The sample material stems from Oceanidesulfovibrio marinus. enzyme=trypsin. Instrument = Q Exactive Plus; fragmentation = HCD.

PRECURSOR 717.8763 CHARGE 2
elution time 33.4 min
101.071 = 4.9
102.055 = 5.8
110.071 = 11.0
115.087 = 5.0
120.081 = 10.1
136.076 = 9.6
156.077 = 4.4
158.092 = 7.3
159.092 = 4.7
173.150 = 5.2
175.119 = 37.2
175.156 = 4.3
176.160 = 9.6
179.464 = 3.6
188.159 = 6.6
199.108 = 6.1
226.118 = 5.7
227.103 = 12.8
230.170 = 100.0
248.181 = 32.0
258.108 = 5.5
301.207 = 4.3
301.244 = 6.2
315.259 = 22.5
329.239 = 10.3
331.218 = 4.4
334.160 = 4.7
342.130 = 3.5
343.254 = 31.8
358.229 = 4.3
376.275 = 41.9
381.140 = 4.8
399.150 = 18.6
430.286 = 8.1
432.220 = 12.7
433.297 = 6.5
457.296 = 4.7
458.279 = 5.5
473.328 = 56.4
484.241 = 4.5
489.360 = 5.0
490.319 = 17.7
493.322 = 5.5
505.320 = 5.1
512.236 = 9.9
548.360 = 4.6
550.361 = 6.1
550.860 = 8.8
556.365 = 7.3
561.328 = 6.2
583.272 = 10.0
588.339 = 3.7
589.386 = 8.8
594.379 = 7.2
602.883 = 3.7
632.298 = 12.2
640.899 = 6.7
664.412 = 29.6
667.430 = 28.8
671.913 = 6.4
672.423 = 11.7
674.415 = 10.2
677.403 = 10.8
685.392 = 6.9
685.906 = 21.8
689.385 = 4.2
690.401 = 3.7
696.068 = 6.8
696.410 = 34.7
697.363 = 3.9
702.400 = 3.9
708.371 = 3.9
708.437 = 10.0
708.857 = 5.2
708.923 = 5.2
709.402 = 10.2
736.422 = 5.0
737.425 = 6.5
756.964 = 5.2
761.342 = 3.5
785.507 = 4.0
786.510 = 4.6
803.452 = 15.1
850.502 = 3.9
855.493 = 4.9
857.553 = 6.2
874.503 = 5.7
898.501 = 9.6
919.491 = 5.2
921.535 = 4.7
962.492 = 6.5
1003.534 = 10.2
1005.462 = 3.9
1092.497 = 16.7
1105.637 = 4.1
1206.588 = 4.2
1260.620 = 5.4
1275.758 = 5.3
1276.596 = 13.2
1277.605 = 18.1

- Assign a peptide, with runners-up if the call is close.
  * (tmt)-LSMLEAEQER	secure

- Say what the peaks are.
  101.071 [imm Q]; 102.055 [imm E]; 158.092 [y1-NH3]; 175.119 [y1]; 230.170 [cleaved tag]; 315.259 [a1]; 343.254 [b1]; 430.286 [b2]; 432.220 [y3]; 561.328 [b3]; 632.298 [y5]; 674.415 [b4]; 761.342 [y6]; 803.452 [b5]; 1003.534 [b7]; 1005.462 [y8]; 1092.497 [y9]

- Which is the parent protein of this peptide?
  DUF2325 domain-containing protein (E8L03_12655, A0ABX6NGH6), residues 157 to 166; it is shared, with other genes numbering 1.